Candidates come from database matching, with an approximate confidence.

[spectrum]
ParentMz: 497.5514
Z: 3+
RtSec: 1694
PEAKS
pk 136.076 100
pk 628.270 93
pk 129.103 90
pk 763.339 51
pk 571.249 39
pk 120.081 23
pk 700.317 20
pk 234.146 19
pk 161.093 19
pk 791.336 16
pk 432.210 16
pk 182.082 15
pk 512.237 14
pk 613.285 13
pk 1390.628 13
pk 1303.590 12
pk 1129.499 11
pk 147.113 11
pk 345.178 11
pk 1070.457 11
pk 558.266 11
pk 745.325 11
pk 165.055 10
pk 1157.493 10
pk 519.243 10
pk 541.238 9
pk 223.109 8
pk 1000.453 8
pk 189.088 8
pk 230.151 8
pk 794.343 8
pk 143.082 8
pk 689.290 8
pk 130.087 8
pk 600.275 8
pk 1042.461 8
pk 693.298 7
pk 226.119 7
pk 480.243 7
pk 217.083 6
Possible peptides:
  SPRDDGYSTKDSY (99%)
PTMs: none | Formula: C62H91N17O26 | Bonds covered: 6 of 12 | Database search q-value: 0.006
Fragment annotation: 136.076 [imm. Y], 161.093 [internal-ST-CO], 182.082 [y1], 189.088 [internal-ST], 230.151 [internal-TK], 345.178 [internal-TKD], 432.210 [internal-STKD], 480.243 [internal-YSTK], 512.237 [y4], 541.238 [internal-PRDDG], 571.249 [b5], 600.275 [a6], 613.285 [y5], 628.270 [b6], 693.298 [y12-H2O++], 700.317 [y6], 763.339 [a7], 791.336 [b7]

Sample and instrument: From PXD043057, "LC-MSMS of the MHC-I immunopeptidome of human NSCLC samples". The sample derives from Homo sapiens. Sample conditions: material: lung tumor tissue; clinical group: non-small cell lung carcinoma; extract: MHC class I immunoprecipitation (W6/32), eluted peptides. No digest: the peptides were measured without adding a protease. The instrument was orbitrap.